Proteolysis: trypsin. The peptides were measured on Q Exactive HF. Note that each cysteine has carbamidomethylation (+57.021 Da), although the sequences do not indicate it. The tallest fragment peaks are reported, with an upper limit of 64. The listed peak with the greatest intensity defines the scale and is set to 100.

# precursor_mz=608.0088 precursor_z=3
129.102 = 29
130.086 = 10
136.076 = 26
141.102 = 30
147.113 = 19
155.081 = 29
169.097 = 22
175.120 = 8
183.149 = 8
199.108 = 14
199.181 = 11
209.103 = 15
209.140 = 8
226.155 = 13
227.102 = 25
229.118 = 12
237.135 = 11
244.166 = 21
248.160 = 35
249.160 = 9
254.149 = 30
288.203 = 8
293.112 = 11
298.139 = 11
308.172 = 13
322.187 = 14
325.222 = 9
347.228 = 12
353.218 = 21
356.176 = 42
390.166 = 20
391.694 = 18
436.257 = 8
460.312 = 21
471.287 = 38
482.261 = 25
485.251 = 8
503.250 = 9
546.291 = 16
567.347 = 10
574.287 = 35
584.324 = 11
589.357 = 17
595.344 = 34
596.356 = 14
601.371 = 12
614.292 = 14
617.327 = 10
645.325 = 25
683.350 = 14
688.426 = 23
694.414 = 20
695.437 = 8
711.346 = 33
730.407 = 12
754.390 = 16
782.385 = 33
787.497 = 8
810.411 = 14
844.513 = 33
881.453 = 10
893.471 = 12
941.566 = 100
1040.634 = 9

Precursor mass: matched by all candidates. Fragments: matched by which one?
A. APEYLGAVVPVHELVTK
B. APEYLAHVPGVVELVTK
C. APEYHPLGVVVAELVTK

It is B, APEYLAHVPGVVELVTK.

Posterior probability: 0.99
Explained peaks: y1 = 147.113, y2 = 248.160, y3 = 347.228, y4 = 460.312, y5 = 589.357, y6 = 688.426, y7 = 787.497, y8 = 844.513, y9 = 941.566, y9 2+ = 471.287, y10 = 1040.634, b2 = 169.097, b3 = 298.139, b5 = 574.287, b6 = 645.325, b7 = 782.385, b7 2+ = 391.694, b8 = 881.453, y1-H2O = 129.102, y1-NH3 = 130.086, a2 = 141.102, a5 = 546.291, a6 = 617.327, a7 = 754.390, int(PG) = 155.081, int(PE-CO) = 199.108, int(AH) = 209.103, int(HV-CO) = 209.140, int(PE) = 227.102, int(VE) = 229.118, int(HV) = 237.135, int(VPG) = 254.149, int(EY) = 293.112, int(AHV) = 308.172, int(LAH) = 322.187, int(VPGV) = 353.218, int(PEY) = 390.166, int(PGVVE) = 482.261, int(YLAH) = 485.251, int(PEYL) = 503.250, int(PGVVEL) = 595.344, int(PEYLAH) = 711.346, Imm-Y = 136.076